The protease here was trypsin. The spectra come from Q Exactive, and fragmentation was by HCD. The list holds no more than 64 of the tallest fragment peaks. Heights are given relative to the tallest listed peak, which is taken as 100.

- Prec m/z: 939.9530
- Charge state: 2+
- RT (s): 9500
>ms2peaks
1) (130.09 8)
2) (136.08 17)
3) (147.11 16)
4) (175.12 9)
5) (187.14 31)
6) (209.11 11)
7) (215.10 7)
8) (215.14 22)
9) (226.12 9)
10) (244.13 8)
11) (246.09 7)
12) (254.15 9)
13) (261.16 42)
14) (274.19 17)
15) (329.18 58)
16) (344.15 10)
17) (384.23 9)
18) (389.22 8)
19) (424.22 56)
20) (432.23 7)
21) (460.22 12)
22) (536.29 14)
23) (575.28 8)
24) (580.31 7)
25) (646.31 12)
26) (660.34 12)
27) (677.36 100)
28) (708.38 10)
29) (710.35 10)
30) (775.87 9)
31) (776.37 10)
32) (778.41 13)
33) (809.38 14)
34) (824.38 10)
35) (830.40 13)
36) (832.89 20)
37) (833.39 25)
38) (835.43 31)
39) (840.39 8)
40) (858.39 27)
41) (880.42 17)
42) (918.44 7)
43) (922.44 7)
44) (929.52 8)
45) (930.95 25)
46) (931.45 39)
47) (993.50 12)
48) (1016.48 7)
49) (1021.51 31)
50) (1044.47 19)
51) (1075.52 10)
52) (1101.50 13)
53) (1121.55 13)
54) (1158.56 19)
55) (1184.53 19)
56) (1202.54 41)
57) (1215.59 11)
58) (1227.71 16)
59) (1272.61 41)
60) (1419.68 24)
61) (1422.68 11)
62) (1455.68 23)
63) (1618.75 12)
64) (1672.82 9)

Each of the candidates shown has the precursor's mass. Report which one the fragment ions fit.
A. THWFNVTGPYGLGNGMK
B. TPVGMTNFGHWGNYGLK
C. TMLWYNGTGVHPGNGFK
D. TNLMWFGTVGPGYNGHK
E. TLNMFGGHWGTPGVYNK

(E)

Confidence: confident
Labelled peaks:
* 147.11 = y1
* 261.16 = y2
* 424.22 = y3
* 580.31 = y5
* 677.36 = y6
* 778.41 = y7
* 835.43 = y8
* 1021.51 = y9
* 1215.59 = y11
* 1272.61 = y12
* 1419.68 = y13
* 710.35 = y13++
* 775.87 = y14++
* 832.89 = y15++
* 215.14 = b2
* 329.18 = b3
* 460.22 = b4
* 858.39 = b8
* 1044.47 = b9
* 1101.50 = b10
* 1202.54 = b11
* 1455.68 = b14
* 1618.75 = b15
* 130.09 = y1-NH3
* 244.13 = y2-NH3
* 824.38 = y15-NH3++
* 880.42 = y16-H2O++
* 1184.53 = b11-H2O
* 187.14 = a2
* 432.23 = a4
* 830.40 = a8
* 1016.48 = a9
* 930.95 = precursor-H2O++
* 931.45 = precursor-NH3++
* 246.09 = int NM
* 254.15 = int PGV
* 136.08 = imm(Y)
* 776.37 = y14++ iso1
* 833.39 = y15++ iso1